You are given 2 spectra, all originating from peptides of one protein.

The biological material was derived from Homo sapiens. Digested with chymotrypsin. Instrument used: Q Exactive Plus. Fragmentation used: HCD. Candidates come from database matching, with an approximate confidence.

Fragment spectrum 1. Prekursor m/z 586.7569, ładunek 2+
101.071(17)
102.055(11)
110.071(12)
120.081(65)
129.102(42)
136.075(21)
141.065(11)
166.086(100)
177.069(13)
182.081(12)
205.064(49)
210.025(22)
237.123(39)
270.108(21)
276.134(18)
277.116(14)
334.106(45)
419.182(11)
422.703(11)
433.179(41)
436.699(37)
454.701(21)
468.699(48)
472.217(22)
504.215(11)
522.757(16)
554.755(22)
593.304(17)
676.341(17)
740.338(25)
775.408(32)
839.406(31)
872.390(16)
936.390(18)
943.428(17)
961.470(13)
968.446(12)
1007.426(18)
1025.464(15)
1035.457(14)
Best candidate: M[+15.9949]GEVM[+15.9949]REAAF (prob. 99%)
Assigned peaks:
immonium E	102.06
immonium F	120.08
b2-CH4SO	141.07
y1	166.09
a2	177.07
b2	205.06
y2	237.12
b3-CH4SO	270.11
b3	334.11
b4	433.18
b8²⁺	468.70
b9²⁺	504.22
precursor-CH4SO²⁺	554.76
y5	593.30
y6-CH4SO	676.34
y6	740.34
y7-CH4SO	775.41
y7	839.41
b8-CH4SO	872.39
b8	936.39
b9-CH4SO	943.43
y9-CH4SO	961.47
y8	968.45
b9	1007.43
y9	1025.46

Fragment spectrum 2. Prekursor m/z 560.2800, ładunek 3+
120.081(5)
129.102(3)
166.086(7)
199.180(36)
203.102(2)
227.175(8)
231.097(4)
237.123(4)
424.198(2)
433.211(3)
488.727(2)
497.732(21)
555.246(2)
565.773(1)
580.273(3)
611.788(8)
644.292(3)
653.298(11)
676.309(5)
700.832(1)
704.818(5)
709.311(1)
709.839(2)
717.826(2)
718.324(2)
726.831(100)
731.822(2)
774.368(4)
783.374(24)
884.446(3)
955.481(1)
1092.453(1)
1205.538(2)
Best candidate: IITELDEREREEF (prob. 99%)
Assigned peaks:
immonium F	120.08
y1	166.09
a2	199.18
TE-CO internal	203.10
b2	227.18
TE internal	231.10
y6²⁺	433.21
y7-H2O²⁺	488.73
y7²⁺	497.73
y8²⁺	555.25
y4	580.27
y9²⁺	611.79
y10²⁺	676.31
y5	709.31
y11-H2O²⁺	717.83
y11-NH3²⁺	718.32
y11²⁺	726.83
y12-H2O²⁺	774.37
y12²⁺	783.37
y8-NH3	1092.45
y9-NH3	1205.54

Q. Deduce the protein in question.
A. V-type proton ATPase subunit D (ATP6V1D, Q9Y5K8).

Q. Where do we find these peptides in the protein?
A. MGEVMREAAF (58-67), IITELDEREREEF (187-199).

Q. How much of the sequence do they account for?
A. Of 247 residues, they cover 23 (9%).